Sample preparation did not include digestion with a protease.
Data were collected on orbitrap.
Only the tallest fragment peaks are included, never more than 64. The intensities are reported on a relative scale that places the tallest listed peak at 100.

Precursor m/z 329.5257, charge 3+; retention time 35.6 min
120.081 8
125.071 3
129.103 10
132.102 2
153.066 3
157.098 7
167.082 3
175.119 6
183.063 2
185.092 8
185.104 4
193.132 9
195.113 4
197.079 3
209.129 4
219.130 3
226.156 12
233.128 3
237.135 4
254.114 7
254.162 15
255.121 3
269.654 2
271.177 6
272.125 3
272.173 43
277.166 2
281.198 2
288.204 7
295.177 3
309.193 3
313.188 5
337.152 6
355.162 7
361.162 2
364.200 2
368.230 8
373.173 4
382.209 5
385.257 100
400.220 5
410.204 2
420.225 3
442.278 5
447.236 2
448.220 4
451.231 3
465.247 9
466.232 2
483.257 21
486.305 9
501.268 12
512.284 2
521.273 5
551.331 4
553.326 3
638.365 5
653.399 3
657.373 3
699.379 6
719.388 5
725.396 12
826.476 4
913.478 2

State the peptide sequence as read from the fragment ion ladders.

The 3+ precursor ion, m/z 329.5257, has neutral mass 985.555 Da.

y series, read from the C-terminus, beginning at water plus a proton (19.018):
y1 132.102: +113.084 = L/I
y2 288.204: +156.102 = R
y3 385.257: +97.053 = P
y4 486.305: +101.048 = T
Gap from the last y ion to MH+: 500.26 = unidentified residues

Here is the b series, read from the N-terminus and starting from a proton (1.007):
b2 226.156: +225.149 = a gap (could be K + P, in either order)
b3 313.188: +87.032 = S
b4 400.220: +87.032 = S
b5 501.268: +101.048 = T

Combined: (225.149 Da)SSTTPRL. These steps give only the mass of each gap. Read L as L or I.

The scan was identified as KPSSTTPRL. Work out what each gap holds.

225.149: KP, 225.148 by calculation
Calculated mass 985.556 Da; observed 985.555 Da.

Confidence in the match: 99%
Annotated peaks:
y1	132.102
y2	288.204
y3	385.257
y3++	193.132
y4	486.305
b2	226.156
b3	313.188
b3++	157.098
b4	400.220
b5	501.268
y2-NH3	271.177
y3-NH3	368.230
b2-NH3	209.129
b3-H2O	295.177
b4-H2O	382.209
b5-H2O	483.257
internal PS-H2O	167.082
internal PS	185.092
internal PSS-H2O	254.114
internal PR	254.162
internal PSS	272.125
internal PSST	373.173